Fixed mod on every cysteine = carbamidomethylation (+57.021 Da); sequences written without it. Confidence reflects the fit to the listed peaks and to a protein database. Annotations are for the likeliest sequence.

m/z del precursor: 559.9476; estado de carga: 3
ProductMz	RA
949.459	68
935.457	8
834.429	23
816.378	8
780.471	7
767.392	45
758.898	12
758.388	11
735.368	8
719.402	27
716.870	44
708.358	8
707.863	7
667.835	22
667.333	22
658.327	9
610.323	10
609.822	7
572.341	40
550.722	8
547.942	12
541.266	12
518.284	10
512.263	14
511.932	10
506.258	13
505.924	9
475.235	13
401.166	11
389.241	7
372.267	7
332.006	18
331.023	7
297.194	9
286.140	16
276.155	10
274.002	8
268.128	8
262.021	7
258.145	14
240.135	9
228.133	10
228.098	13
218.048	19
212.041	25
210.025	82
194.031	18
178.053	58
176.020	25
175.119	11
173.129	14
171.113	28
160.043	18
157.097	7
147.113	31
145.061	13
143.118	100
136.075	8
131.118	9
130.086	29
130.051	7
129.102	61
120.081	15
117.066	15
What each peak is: 117.066 = a2, 129.102 = y1-H2O, 130.086 = y1-NH3, 145.061 = b2, 147.113 = y1, 228.098 = b3-H2O, 258.145 = y2-H2O, 276.155 = y2, 389.241 = y3, 511.932 = y13+++, 512.263 = y13+++ iso1, 518.284 = y4, 609.822 = y10++, 610.323 = y10++ iso1, 658.327 = y11-H2O++, 667.333 = y11++, 667.835 = y11++ iso1, 707.863 = y12-H2O++, 708.358 = y12-NH3++, 716.870 = y12++, 758.388 = y6-NH3, 767.392 = y13++, 816.378 = b8
ID: GSTVDREASEKELEK [0.99]
Monoisotopic mass: 1676.8217 Da
Intensity explained: 34%
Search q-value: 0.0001
Residues whose order the peaks leave open: G1-S2, R6-A8, S9-K11
Likely interfering peptide: GLDDFPAKEK, 2+, precursor 560.29. Ions: 171.113 = b2, 286.140 = b3, 401.166 = b4, 572.341 = y5, 949.459 = y8

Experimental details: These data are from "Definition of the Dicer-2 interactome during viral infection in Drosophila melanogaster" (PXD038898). This sample is of Drosophila melanogaster origin. The study maps in vivo protein partners of Dicer-2 in adult fruit flies by anti-GFP immunoprecipitation and mass spectrometry. Dicer-2 null flies complemented with wild-type, helicase-mutant or RNase III-mutant GFP::Dicer-2 were compared with control lines (wild-type and GFP-expressing) after mock (TRIS) or Drosophila C virus injection, in triplicate. Proteins were proteolysed with trypsin. Which instrument? Q Exactive.